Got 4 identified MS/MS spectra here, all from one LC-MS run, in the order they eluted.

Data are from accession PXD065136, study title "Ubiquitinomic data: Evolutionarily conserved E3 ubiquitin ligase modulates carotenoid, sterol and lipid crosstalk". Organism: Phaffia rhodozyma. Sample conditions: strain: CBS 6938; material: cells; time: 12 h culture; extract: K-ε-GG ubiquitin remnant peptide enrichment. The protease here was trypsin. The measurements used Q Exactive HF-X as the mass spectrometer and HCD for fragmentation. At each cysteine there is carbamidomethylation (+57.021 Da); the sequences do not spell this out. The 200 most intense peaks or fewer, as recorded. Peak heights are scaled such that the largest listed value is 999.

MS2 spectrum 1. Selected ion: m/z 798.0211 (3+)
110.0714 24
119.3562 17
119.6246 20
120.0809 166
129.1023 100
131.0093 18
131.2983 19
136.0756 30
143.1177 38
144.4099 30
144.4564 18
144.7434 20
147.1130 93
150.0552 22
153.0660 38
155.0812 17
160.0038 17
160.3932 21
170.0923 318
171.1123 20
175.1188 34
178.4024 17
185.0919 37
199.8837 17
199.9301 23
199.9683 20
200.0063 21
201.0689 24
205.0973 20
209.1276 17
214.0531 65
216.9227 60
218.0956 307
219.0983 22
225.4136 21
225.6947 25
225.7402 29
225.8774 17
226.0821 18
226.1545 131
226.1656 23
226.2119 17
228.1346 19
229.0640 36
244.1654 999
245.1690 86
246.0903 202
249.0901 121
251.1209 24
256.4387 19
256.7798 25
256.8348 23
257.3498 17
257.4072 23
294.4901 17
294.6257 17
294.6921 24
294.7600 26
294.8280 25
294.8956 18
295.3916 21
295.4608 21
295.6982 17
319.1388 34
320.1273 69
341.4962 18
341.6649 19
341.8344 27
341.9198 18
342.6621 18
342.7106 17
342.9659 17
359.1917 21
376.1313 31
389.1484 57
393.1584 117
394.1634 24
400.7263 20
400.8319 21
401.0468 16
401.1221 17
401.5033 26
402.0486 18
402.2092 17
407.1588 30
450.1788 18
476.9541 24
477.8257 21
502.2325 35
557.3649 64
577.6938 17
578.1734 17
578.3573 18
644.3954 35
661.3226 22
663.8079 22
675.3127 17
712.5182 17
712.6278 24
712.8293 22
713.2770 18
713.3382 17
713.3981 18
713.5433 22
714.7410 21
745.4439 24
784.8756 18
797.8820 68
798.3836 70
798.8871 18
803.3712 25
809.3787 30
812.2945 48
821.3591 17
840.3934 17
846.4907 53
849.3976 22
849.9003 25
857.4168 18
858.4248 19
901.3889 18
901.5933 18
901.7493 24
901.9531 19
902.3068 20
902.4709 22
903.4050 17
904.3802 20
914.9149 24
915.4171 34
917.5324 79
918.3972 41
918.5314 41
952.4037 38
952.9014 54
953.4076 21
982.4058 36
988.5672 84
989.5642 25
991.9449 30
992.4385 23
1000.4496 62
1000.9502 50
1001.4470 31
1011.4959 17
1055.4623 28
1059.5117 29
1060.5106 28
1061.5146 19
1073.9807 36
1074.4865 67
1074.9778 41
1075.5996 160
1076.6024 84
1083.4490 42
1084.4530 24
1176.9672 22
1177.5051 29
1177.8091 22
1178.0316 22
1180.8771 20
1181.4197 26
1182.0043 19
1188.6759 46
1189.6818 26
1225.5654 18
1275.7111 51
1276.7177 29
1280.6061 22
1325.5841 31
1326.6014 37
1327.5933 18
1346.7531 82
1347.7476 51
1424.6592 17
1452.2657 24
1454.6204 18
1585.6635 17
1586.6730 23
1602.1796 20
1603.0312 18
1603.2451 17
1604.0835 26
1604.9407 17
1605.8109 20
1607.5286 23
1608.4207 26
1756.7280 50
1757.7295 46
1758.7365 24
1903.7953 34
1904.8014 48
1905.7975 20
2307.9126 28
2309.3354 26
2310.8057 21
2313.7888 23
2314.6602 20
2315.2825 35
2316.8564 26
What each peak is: 147.1130 -> y1 +K; 244.1654 -> y2 +P; 359.1917 -> y3 +D; 675.3127 -> y6 +ANM; 803.3712 -> y7 +Q; 918.3972 -> y8 +D; 1055.4623 -> y9 +H; 1225.5654 -> y11 +GL; 1326.6014 -> y12 +T; 663.8079 -> y12(2+); 784.8756 -> y13(2+) +K[GG]; 849.3976 -> y14(2+) +E; 914.9149 -> y15(2+) +M; 1000.4496 -> y17(2+) +GN; 1073.9807 -> y18(2+) +F; 246.0903 -> b2 +NM; 393.1584 -> b3 +F; 450.1788 -> b4 +G; 129.1023 -> y1-H2O; 226.1545 -> y2-H2O; 840.3934 -> y14-H2O(2+); 991.9449 -> y17-NH3(2+); 229.0640 -> b2-NH3; 376.1313 -> b3-NH3; 218.0956 -> a2; 143.1177 -> GL-CO internal; 171.1123 -> GL internal; 205.0973 -> FG internal; 319.1388 -> FGN internal; 110.0714 -> H immonium; 120.0809 -> F immonium; 219.0983 -> a2 M+1; 245.1690 -> y2 M+1; 394.1634 -> b3 M+1; 849.9003 -> y14(2+) M+1; 915.4171 -> y15(2+) M+1; 992.4385 -> y17-NH3(2+) M+1; 1000.9502 -> y17(2+) M+1; 1001.4470 -> y17(2+) M+2; 1074.4865 -> y18(2+) M+1; 1327.5933 -> y12 M+1
Potential peptides: {"NMFGNMEK[GG]TGLHDQANMDPK": "99%"}
Likely interfering peptide: TM[Oxidation]ASLSAATTSPSLLK/2 at m/z 797.92, with 249.0901 -> b2; 320.1273 -> b3; 407.1588 -> b4; 557.3649 -> y5; 644.3954 -> y6; 745.4439 -> y7; 846.4907 -> y8; 917.5324 -> y9; 988.5672 -> y10; 1075.5996 -> y11; 1188.6759 -> y12; 1275.7111 -> y13; 1346.7531 -> y14

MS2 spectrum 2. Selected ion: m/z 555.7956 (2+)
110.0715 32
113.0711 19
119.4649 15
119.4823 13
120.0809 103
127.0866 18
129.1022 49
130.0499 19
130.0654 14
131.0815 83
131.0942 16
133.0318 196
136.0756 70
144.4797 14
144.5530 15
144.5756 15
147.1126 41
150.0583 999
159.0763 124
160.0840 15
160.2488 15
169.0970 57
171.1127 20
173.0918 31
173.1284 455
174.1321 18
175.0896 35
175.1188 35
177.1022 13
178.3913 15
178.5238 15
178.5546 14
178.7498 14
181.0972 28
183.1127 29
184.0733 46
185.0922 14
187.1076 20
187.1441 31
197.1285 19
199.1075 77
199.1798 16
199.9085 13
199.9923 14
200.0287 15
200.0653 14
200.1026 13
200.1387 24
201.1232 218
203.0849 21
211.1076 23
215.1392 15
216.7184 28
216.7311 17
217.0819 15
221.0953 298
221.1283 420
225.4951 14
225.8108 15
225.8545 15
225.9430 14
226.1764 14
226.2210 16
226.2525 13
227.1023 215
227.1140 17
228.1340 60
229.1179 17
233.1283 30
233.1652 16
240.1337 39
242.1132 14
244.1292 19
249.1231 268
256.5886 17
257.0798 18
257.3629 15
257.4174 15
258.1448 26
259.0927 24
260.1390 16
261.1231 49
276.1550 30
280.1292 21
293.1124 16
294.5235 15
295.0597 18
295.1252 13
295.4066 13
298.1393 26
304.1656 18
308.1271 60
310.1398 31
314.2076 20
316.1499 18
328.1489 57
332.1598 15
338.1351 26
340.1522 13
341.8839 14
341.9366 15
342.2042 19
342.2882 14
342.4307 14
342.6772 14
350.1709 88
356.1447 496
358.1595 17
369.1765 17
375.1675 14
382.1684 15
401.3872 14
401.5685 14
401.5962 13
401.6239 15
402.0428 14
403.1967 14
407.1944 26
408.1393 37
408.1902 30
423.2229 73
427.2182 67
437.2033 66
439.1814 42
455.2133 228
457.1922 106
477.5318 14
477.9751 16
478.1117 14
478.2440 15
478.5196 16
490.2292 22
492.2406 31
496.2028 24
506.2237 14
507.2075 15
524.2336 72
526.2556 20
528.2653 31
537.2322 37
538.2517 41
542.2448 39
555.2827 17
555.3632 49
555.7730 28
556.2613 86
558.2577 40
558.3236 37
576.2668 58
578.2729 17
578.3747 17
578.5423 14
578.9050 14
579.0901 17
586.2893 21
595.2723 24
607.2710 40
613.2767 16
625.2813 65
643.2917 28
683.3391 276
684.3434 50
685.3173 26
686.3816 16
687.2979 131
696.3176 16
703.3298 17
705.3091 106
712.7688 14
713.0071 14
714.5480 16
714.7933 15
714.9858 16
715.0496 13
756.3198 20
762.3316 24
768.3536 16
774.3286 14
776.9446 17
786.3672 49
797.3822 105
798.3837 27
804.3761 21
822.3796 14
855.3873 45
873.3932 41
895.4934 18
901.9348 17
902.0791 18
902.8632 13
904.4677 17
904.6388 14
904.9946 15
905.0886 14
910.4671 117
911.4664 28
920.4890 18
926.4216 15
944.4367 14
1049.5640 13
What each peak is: 147.1126 -> y1 +K; 276.1550 -> y2 +E; 423.2229 -> y3 +F; 586.2893 -> y4 +Y; 683.3391 -> y5 +P; 797.3822 -> y6 +N; 910.4671 -> y7 +L; 201.1232 -> b2 +SL; 314.2076 -> b3 +L; 129.1022 -> y1-H2O; 258.1448 -> y2-H2O; 183.1127 -> b2-H2O; 173.1284 -> a2; 375.1675 -> NPY internal; 408.1902 -> PYF internal; 537.2322 -> PYFE internal; 120.0809 -> F immonium; 136.0756 -> Y immonium; 174.1321 -> a2 M+1; 684.3434 -> y5 M+1; 798.3837 -> y6 M+1; 911.4664 -> y7 M+1
Potential peptides: {"SLLNPYFEK": "99%"}

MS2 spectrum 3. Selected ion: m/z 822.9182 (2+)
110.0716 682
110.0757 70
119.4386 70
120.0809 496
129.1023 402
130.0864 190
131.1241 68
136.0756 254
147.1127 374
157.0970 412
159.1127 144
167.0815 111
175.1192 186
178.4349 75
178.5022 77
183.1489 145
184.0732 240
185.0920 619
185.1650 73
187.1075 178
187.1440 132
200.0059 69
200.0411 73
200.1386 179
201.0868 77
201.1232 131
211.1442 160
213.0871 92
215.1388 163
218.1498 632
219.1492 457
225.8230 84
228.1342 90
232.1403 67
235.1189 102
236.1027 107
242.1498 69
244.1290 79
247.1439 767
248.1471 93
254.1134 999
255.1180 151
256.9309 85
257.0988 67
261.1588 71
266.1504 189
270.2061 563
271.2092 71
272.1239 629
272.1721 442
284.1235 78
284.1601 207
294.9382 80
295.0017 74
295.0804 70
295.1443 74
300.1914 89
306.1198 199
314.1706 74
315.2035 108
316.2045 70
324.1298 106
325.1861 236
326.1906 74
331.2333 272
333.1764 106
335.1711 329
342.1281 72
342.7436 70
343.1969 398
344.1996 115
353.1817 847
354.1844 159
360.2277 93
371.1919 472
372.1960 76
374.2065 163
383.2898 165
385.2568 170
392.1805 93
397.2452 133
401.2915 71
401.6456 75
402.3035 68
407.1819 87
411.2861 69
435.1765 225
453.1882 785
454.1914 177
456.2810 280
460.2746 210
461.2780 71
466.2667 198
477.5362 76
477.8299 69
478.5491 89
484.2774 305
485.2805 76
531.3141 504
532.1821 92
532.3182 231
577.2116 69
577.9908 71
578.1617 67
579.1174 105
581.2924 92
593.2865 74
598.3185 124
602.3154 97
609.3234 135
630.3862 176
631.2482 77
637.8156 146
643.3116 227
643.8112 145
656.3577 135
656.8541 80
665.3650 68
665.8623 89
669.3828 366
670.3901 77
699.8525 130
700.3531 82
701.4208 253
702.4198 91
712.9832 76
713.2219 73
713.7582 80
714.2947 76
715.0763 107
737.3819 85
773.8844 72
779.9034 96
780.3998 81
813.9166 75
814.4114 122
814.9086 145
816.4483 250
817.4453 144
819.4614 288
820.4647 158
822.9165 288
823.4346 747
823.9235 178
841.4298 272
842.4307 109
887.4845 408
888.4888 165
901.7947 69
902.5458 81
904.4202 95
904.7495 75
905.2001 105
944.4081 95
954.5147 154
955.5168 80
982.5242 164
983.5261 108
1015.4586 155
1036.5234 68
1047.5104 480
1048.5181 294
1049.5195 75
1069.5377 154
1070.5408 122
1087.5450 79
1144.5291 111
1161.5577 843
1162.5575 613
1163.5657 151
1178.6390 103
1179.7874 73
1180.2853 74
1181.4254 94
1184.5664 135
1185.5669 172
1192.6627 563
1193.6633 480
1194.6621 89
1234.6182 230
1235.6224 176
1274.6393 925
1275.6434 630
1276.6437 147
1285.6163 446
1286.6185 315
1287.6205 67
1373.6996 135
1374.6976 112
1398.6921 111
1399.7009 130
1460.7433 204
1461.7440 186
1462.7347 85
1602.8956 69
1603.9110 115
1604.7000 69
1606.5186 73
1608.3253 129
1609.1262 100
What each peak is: 147.1127 -> y1 +K; 218.1498 -> y2 +A; 331.2333 -> y3 +L; 460.2746 -> y4 +E; 531.3141 -> y5 +A; 630.3862 -> y6 +V; 701.4208 -> y7 +A; 816.4483 -> y8 +D; 887.4845 -> y9 +A; 1047.5104 -> y10 +C; 1161.5577 -> y11 +N; 1274.6393 -> y12 +L; 637.8156 -> y12(2+); 1373.6996 -> y13 +V; 1460.7433 -> y14 +S; 185.0920 -> b2 +SP; 272.1239 -> b3 +S; 371.1919 -> b4 +V; 484.2774 -> b5 +L; 598.3185 -> b6 +N; 944.4081 -> b9 +CAD; 1015.4586 -> b10 +A; 1185.5669 -> b12 +VA; 129.1023 -> y1-H2O; 130.0864 -> y1-NH3; 200.1386 -> y2-H2O; 201.1232 -> y2-NH3; 1144.5291 -> y11-NH3; 167.0815 -> b2-H2O; 254.1134 -> b3-H2O; 353.1817 -> b4-H2O; 466.2667 -> b5-H2O; 157.0970 -> a2; 244.1290 -> a3; 343.1969 -> a4; 456.2810 -> a5; 813.9166 -> parent-H2O(2+); 814.4114 -> parent-NH3(2+); 822.9165 -> parent(2+); 159.1127 -> SV-CO internal; 187.1075 -> SV internal; 201.0868 -> AE internal; 228.1342 -> LN internal; 242.1498 -> AVA internal; 266.1504 -> PSV-H2O internal; 284.1601 -> PSV internal; 300.1914 -> SVL internal; 314.1706 -> AEL internal; 397.2452 -> PSVL internal; 255.1180 -> b3-H2O M+1; 344.1996 -> a4 M+1; 354.1844 -> b4-H2O M+1; 372.1960 -> b4 M+1; 461.2780 -> y4 M+1; 485.2805 -> b5 M+1; 532.3182 -> y5 M+1; 702.4198 -> y7 M+1; 814.9086 -> parent-NH3(2+) M+1; 817.4453 -> y8 M+1; 888.4888 -> y9 M+1; 1048.5181 -> y10 M+1; 1049.5195 -> y10 M+2; 1162.5575 -> y11 M+1; 1163.5657 -> y11 M+2; 1275.6434 -> y12 M+1; 1276.6437 -> y12 M+2; 1374.6976 -> y13 M+1; 1461.7440 -> y14 M+1; 1462.7347 -> y14 M+2
Potential peptides: {"SPSVLNCADAVAELAK": "99%"}

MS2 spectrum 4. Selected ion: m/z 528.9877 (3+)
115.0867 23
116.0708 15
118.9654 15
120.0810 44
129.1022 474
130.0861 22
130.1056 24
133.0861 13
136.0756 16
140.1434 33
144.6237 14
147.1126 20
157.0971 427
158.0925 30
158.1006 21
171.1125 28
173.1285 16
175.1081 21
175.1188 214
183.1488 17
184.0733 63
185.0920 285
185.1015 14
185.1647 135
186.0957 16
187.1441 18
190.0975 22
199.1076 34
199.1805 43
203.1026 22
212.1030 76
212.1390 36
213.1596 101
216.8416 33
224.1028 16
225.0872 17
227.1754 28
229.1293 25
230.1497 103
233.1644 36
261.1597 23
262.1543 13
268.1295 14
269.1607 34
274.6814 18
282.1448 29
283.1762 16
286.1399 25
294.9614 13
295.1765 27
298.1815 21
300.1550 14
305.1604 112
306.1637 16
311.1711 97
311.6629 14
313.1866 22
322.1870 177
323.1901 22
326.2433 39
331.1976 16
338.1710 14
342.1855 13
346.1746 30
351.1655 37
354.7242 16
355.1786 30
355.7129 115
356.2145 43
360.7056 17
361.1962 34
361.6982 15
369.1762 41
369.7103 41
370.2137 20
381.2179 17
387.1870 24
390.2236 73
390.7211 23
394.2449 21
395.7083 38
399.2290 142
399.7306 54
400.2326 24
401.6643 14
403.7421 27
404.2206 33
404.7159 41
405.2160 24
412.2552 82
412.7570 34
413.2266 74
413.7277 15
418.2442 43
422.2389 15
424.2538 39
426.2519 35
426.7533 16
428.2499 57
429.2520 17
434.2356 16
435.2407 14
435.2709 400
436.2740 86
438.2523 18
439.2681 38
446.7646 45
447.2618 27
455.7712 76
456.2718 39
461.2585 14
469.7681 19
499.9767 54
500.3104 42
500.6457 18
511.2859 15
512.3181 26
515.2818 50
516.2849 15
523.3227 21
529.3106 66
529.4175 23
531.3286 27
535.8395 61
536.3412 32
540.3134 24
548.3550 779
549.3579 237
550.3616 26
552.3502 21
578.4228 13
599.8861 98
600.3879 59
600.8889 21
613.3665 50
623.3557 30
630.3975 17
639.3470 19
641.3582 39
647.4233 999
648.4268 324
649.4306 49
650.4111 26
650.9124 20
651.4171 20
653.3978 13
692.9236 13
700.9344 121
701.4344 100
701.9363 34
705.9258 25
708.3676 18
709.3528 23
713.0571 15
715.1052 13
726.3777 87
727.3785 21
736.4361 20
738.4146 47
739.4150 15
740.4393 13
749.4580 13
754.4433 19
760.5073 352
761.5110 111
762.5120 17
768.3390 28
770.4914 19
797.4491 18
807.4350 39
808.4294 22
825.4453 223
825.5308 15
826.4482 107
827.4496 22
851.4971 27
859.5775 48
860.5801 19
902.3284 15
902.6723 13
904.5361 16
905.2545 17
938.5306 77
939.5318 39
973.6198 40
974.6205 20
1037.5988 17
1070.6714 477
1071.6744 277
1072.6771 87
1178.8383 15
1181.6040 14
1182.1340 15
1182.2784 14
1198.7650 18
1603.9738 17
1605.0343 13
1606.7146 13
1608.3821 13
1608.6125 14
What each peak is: 175.1188 -> y1 +R; 322.1870 -> y2 +F; 435.2709 -> y3 +L; 548.3550 -> y4 +L; 274.6814 -> y4(2+); 647.4233 -> y5 +V; 760.5073 -> y6 +L; 859.5775 -> y7 +V; 973.6198 -> y8 +N; 1070.6714 -> y9 +P; 535.8395 -> y9(2+); 1198.7650 -> y10 +K; 599.8861 -> y10(2+); 650.4111 -> y11(2+) +T; 700.9344 -> y12(2+) +T; 749.4580 -> y13(2+) +P; 499.9767 -> y13(3+); 185.0920 -> b2 +SP; 286.1399 -> b3 +T; 387.1870 -> b4 +T; 515.2818 -> b5 +K; 726.3777 -> b7 +PN; 825.4453 -> b8 +V; 413.2266 -> b8(2+); 938.5306 -> b9 +L; 469.7681 -> b9(2+); 1037.5988 -> b10 +V; 705.9258 -> b13(2+) +LLF; 158.0925 -> y1-NH3; 305.1604 -> y2-NH3; 418.2442 -> y3-NH3; 531.3286 -> y4-NH3; 630.3975 -> y5-NH3; 268.1295 -> b3-H2O; 369.1762 -> b4-H2O; 708.3676 -> b7-H2O; 709.3528 -> b7-NH3; 355.1786 -> b7-NH3(2+); 807.4350 -> b8-H2O; 404.2206 -> b8-H2O(2+); 404.7159 -> b8-NH3(2+); 461.2585 -> b9-NH3(2+); 157.0971 -> a2; 797.4491 -> a8; 171.1125 -> PT-CO internal; 175.1081 -> TT-CO internal; 185.1647 -> VL-CO internal; 199.1076 -> PT internal; 199.1805 -> LL-CO internal; 203.1026 -> TT internal; 212.1030 -> PN internal; 212.1390 -> TK-H2O internal; 213.1596 -> VL internal; 227.1754 -> LL internal; 230.1497 -> TK internal; 233.1644 -> LF-CO internal; 261.1597 -> LF internal; 282.1448 -> PTT-H2O internal; 300.1550 -> PTT internal; 311.1711 -> PNV internal; 313.1866 -> TTK-H2O internal; 326.2433 -> LVL internal; 331.1976 -> TTK internal; 424.2538 -> PNVL internal; 428.2499 -> PTTK internal; 439.2681 -> KPNV internal; 523.3227 -> PNVLV internal; 639.3470 -> PTTKPN internal; 120.0810 -> F immonium; 158.1006 -> a2 M+1; 186.0957 -> b2 M+1; 306.1637 -> y2-NH3 M+1; 323.1901 -> y2 M+1; 405.2160 -> b8-NH3(2+) M+1; 413.7277 -> b8(2+) M+1; 429.2520 -> PTTK internal M+1; 436.2740 -> y3 M+1; 500.3104 -> y13(3+) M+1; 500.6457 -> y13(3+) M+2; 516.2849 -> b5 M+1; 536.3412 -> y9(2+) M+1; 549.3579 -> y4 M+1; 550.3616 -> y4 M+2; 600.3879 -> y10(2+) M+1; 600.8889 -> y10(2+) M+2; 648.4268 -> y5 M+1; 649.4306 -> y5 M+2; 650.9124 -> y11(2+) M+1; 651.4171 -> y11(2+) M+2; 701.4344 -> y12(2+) M+1; 701.9363 -> y12(2+) M+2; 727.3785 -> b7 M+1; 761.5110 -> y6 M+1; 762.5120 -> y6 M+2; 826.4482 -> b8 M+1; 827.4496 -> b8 M+2; 860.5801 -> y7 M+1; 939.5318 -> b9 M+1; 974.6205 -> y8 M+1; 1071.6744 -> y9 M+1; 1072.6771 -> y9 M+2
Potential peptides: {"SPTTKPNVLVLLFR": "99%"}